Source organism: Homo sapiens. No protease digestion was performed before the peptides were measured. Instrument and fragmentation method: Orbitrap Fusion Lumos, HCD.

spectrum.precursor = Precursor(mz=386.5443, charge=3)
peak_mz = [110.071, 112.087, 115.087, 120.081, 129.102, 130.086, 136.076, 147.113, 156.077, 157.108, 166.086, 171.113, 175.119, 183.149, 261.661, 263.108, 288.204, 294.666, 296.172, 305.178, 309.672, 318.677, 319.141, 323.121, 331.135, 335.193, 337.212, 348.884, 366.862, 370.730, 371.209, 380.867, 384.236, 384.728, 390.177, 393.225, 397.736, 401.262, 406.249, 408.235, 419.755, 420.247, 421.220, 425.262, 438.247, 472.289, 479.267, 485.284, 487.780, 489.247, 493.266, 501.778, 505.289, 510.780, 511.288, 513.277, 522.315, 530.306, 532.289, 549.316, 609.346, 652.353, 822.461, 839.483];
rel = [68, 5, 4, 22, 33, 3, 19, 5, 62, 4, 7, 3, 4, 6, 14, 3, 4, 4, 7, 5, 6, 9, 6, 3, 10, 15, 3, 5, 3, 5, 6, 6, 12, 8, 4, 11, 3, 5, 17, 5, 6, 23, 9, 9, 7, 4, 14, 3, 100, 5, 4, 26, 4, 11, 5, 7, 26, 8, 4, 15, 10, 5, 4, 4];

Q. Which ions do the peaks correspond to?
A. 156.077 is y1 +H, 319.141 is y2 +Y, 390.177 is y3 +A, 489.247 is y4 +V, 384.236 is b3 +RLN, 513.277 is b4 +E, 335.193 is b5++ +R, 384.728 is b6++ +V, 839.483 is b7 +A, 420.247 is b7++, 501.778 is b8++ +Y, 652.353 is b5-NH3, 822.461 is b7-NH3, 493.266 is b8-NH3++, 485.284 is a4, 380.867 is p-NH3+++, 110.071 is imm(H), 112.087 is imm(R-NH3), 136.076 is imm(Y)

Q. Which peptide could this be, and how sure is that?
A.
1. RLNERVAYH, probability 0.99
Probably mixed in: RTYKSPLRH (3+), giving 421.220 is b3, 425.262 is y3, 522.315 is y4, 549.316 is b4, 609.346 is y5